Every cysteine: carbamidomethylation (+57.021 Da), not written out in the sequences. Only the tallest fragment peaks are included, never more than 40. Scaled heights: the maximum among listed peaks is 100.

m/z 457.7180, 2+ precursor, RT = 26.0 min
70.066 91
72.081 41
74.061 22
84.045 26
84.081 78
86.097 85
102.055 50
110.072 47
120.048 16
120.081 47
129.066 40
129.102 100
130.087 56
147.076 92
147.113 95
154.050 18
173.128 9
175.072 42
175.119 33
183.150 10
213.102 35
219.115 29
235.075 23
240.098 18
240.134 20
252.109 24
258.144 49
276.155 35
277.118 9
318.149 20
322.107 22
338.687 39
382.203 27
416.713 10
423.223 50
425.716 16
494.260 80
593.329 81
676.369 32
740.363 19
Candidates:
1) SSM[Oxidation]VAFEK	0.99
Theoretical neutral mass: 913.4215 Da
Precursor error: -0.1 ppm
Intensity explained: 65%
Bond coverage: 6 of 7
Protein match: Myosin motor domain-containing protein (DPMN_026642, A0A9D4RDQ0)
Location: 1334-1341
Taxon: Dreissena polymorpha
Precursor neutral mass: 913.421 Da
Fragment annotation: 72.081 -> imm(V) | 84.045 -> imm(E-H2O) | 84.081 -> imm(K-NH3) | 102.055 -> imm(E) | 120.081 -> imm(F) | 129.102 -> y1-H2O | 130.087 -> y1-NH3 | 147.076 -> a2 | 147.113 -> y1 | 175.072 -> b2 | 235.075 -> internal SM[Oxidation] | 258.144 -> y2-H2O | 276.155 -> y2 | 277.118 -> internal FE | 318.149 -> internal M[Oxidation]VA | 322.107 -> b3 | 423.223 -> y3 | 425.716 -> precursor-CH4SO^2+ | 494.260 -> y4 | 593.329 -> y5 | 676.369 -> y6-CH4SO | 740.363 -> y6

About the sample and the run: Organism of origin: Dreissena polymorpha. Cleavage enzyme: trypsin. Instrument | Q Exactive.